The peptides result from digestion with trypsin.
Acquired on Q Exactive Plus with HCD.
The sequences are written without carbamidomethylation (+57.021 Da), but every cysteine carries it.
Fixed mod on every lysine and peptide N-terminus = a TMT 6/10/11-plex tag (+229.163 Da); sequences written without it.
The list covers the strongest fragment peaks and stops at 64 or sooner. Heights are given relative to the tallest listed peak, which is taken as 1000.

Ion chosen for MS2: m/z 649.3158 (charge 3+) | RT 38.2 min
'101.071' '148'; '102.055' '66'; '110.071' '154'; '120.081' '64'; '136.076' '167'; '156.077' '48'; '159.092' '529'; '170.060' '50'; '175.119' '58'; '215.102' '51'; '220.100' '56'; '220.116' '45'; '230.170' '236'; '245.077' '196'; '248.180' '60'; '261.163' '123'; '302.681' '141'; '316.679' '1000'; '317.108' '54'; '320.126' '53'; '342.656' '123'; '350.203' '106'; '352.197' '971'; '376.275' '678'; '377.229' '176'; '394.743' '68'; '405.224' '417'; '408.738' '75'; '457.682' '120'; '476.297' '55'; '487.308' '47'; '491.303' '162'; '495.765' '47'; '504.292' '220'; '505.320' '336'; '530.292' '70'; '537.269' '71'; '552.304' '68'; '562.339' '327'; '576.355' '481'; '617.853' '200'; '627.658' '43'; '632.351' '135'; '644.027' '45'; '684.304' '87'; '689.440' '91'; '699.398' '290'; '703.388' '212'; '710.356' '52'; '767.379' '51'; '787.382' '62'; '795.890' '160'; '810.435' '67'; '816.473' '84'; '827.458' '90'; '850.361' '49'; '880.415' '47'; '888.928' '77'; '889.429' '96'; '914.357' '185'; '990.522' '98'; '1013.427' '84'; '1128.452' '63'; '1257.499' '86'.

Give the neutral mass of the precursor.
With 1.00728 as the proton mass, (m/z − 1.00728) × 3 = 1944.926 Da.

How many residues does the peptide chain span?
Number of residues: 12.

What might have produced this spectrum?
CFM(ox)DDVDELAEK (almost certain, 99%)

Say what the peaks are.
376.275 is y1 | 505.320 is y2 | 576.355 is y3 | 689.440 is y4 | 537.269 is b2 | 684.304 is b3 | 914.357 is b5 | 1013.427 is b6 | 1128.452 is b7 | 1257.499 is b8 | 487.308 is y2-H2O | 850.361 is b5-CH4SO | 102.055 is imm(E) | 120.081 is imm(F) | 230.170 is whole tag